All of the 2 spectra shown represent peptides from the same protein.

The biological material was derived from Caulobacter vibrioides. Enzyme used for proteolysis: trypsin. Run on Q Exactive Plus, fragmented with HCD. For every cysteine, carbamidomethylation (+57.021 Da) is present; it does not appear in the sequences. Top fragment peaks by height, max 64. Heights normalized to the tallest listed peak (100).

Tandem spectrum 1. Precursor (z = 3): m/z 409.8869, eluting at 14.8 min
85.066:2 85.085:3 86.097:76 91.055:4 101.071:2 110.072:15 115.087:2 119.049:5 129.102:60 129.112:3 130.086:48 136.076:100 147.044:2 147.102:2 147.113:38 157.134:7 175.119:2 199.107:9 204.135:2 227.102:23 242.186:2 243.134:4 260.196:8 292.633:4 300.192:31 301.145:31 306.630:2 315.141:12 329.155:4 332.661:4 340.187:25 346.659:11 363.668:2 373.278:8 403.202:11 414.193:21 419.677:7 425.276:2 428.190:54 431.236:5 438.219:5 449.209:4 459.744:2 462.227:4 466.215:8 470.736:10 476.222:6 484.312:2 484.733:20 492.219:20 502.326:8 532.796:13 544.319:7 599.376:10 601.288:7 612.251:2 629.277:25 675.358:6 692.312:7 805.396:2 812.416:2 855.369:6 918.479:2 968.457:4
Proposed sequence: YGDRHPELLK (99%)
Assigned peaks: 86.10 Imm-L/I, 110.07 Imm-H, 129.10 y1-H2O, 129.11 Imm-R, 130.09 y1-NH3, 136.08 Imm-Y, 147.11 y1, 199.11 PE-CO internal, 227.10 PE internal, 242.19 y2-H2O, 243.13 EL internal, 260.20 y2, 300.19 y5²⁺, 306.63 b5-NH3²⁺, 315.14 b5²⁺, 329.16 GDR internal, 340.19 PEL internal, 363.67 b6²⁺, 373.28 y3, 419.68 b7-NH3²⁺, 428.19 b7²⁺, 466.22 GDRH internal, 476.22 b8-NH3²⁺, 484.31 y4-H2O, 484.73 b8²⁺, 492.22 b4, 502.33 y4, 532.80 y9²⁺, 599.38 y5, 601.29 a5, 612.25 b5-NH3, 629.28 b5, 855.37 b7, 968.46 b8

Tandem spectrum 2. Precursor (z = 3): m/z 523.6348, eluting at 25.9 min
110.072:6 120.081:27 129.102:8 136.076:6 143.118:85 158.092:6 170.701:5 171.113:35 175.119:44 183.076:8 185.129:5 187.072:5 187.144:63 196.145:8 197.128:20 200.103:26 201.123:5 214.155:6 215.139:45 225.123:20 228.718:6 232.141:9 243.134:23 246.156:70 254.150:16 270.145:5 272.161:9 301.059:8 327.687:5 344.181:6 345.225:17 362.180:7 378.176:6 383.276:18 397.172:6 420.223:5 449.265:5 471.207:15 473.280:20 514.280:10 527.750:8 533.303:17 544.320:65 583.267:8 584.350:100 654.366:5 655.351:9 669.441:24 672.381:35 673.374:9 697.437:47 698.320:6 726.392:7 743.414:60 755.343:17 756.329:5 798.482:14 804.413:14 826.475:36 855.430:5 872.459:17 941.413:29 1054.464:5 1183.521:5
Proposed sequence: RIISNLEAQAQVAR (99%)
Assigned peaks: 143.12 VA-CO internal, 158.09 y1-NH3, 171.11 VA internal, 175.12 y1, 200.10 AQ internal, 201.12 IS internal, 215.14 LE-CO internal, 225.12 LE-H2O internal, 243.13 LE internal, 246.16 y2, 345.23 y3, 383.28 b3, 449.27 b8²⁺, 473.28 y4, 544.32 y5, 584.35 b5, 655.35 y6-NH3, 669.44 a6, 672.38 y6, 697.44 b6, 726.39 y7-NH3, 743.41 y7, 798.48 a7, 826.48 b7, 855.43 y8-NH3, 872.46 y8

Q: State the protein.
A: non-specific protein-tyrosine kinase (CCNA_00163, A0A0H3C4L4).

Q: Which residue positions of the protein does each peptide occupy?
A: YGDRHPELLK (326-335), RIISNLEAQAQVAR (353-366).

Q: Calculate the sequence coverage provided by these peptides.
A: They cover 24 of 739 residues (3%).